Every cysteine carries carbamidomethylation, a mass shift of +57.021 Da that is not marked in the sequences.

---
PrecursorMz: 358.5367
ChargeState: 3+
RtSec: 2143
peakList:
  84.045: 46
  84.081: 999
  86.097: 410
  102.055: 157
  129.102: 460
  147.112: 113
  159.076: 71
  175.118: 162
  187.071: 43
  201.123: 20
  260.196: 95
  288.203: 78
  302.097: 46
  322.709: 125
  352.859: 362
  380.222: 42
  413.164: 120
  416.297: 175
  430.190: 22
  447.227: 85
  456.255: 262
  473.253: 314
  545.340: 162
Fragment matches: 84.045 [Imm-E-18], 84.081 [Imm-K-17], 86.097 [Imm-L/I], 102.055 [Imm-E], 159.076 [GE-28 internal], 175.118 [y1], 187.071 [GE internal], 288.203 [y2], 302.097 [GED internal], 322.709 [y5^2], 352.859 [prec-17^3], 380.222 [y6^2], 413.164 [b4-17], 416.297 [y3], 430.190 [b4], 473.253 [y8^2], 545.340 [y4]
Proposed sequence: KGEDVEKLR
Confidence: almost certain
PTMs: none
Mass error: +0.6 ppm
Bonds covered: 7 of 8
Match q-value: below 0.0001
Protein: Small ribosomal subunit protein uS3 (rpsC, Q88QM9)
Location: 80-88
Organism: Pseudomonas putida
Measured neutral mass: 1072.588 Da
Residues whose order the peaks leave open: G2-E3

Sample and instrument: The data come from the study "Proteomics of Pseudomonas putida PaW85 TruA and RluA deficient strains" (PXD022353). Sample origin: Pseudomonas putida KT2440. Experimental condition: strain: PaW85 (KT2440 isogenic); material: whole cells; genotype: rluA deletion; medium: M9 glucose + casamino acids; time: mid-log phase. Digestion: trypsin. Source instrument: LTQ Orbitrap XL.